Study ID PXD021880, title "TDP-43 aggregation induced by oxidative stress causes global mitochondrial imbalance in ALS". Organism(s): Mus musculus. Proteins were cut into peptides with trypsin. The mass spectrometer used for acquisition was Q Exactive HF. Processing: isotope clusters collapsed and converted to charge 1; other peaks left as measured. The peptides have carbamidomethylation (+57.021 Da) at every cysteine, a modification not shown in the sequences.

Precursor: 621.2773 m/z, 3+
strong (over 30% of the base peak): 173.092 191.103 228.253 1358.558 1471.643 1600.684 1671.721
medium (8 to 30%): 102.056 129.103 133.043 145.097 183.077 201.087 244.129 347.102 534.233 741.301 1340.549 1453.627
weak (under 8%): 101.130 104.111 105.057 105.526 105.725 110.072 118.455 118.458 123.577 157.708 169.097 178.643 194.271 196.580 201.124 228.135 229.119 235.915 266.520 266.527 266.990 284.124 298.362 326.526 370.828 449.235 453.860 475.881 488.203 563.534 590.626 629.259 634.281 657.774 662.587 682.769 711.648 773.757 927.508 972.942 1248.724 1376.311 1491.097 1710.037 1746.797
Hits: {"CGESGHLARECTIEATA": 0.90}
Modifications: only the fixed ones; Calculated monoisotopic mass: 1860.8094 Da; Mass error: +0.3 ppm; Bonds covered: 7 of 16; From protein: CCHC-type zinc finger nucleic acid binding protein (Cnbp, P53996); Residues: 162-178; Organism: Mus musculus
Annotation: 1600.684 b14 | 191.103 y2 | 1358.558 b12 | 1671.721 b15 | 173.092 y2-H2O | 1471.643 b13 | 201.087 int. EA | 1340.549 b12-H2O | 1453.627 b13-H2O | 102.056 Imm-E | 133.043 a1 | 347.102 b3 | 741.301 b7 | 183.077 int. EA-H2O | 244.129 y3-H2O | 110.072 Imm-H | 629.259 b11^2